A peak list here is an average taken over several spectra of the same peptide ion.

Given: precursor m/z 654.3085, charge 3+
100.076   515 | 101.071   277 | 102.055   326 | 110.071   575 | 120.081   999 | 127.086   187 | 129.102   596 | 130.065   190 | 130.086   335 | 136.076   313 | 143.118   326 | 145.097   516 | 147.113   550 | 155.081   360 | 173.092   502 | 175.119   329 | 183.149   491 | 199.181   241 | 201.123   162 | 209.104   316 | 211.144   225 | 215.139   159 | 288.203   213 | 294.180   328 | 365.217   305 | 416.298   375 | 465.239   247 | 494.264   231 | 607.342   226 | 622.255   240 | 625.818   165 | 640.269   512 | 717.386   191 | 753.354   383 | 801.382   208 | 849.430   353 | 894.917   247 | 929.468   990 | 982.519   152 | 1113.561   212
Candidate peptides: {"ATY[+44.9851]TQTHMDFIIEAFK": 0.99}
Calculated mass: 1959.9037 Da
Organism: Escherichia coli
Stretches of unproven order: A1-T2, Y3-T6, D9-I11
Fragment assignments:
| m/z | ion |
|---|---|
| 120.08 | imm. F |
| 129.10 | y1-H2O |
| 110.07 | imm. H |
| 147.11 | y1 |
| 145.10 | a2 |
| 173.09 | b2 |
| 155.08 | b2-H2O |
| 130.09 | y1-NH3 |
| 294.18 | y2 |
| 102.06 | imm. E |
| 136.08 | imm. Y |
| 365.22 | y3 |
| 101.07 | imm. Q |
| 894.92 | y14++ |
| 494.26 | y4 |
| 607.34 | y5 |
| 1113.56 | y9 |
| 625.82 | y10++ |
| 982.52 | y8 |

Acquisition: organism=Escherichia coli. Fragmentation = HCD.